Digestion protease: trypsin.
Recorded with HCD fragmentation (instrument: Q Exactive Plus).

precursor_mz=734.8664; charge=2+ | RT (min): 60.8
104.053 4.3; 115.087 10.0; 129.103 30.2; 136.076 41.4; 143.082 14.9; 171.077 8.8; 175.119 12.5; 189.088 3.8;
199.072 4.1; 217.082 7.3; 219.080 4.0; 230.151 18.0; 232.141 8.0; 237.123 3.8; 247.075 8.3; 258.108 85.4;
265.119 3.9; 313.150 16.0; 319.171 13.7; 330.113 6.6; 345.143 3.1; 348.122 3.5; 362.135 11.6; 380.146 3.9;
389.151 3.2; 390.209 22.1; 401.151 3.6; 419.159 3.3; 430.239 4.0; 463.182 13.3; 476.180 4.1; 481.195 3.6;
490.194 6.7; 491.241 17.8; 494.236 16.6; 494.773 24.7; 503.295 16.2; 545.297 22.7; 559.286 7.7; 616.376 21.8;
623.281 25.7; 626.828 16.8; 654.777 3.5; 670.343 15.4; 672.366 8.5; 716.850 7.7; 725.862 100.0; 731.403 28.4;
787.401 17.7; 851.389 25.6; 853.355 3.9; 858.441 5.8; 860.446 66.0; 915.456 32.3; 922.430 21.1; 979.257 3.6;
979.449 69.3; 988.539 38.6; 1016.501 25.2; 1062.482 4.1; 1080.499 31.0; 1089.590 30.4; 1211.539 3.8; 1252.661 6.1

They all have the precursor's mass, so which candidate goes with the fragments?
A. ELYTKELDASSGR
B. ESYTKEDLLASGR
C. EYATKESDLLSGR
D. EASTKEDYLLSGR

Pick B, ESYTKEDLLASGR.

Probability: 0.99
Interpreted peaks: 136.076 = imm(Y), 175.119 = y1, 189.088 = a2, 199.072 = b2-18, 217.082 = b2, 230.151 = internal TK, 232.141 = y2, 237.123 = internal YT-28, 265.119 = internal YT, 319.171 = y3, 362.135 = b3-18, 380.146 = b3, 390.209 = y4, 463.182 = b4-18, 481.195 = b4, 494.773 = y9^2, 503.295 = y5, 545.297 = y10^2, 616.376 = y6, 626.828 = y11^2, 670.343 = y12^2, 725.862 = p-18^2, 731.403 = y7, 853.355 = b7, 860.446 = y8, 988.539 = y9, 1089.590 = y10, 1252.661 = y11
Likely also present: AADMTGADIEAM[Oxidation]TR/2 at m/z 734.82, with 143.082 = b2, 258.108 = b3, 389.151 = b4, 490.194 = b5, 494.236 = y4, 623.281 = y5, 851.389 = y7, 922.430 = y8, 979.449 = y9, 1080.499 = y10, 1211.539 = y11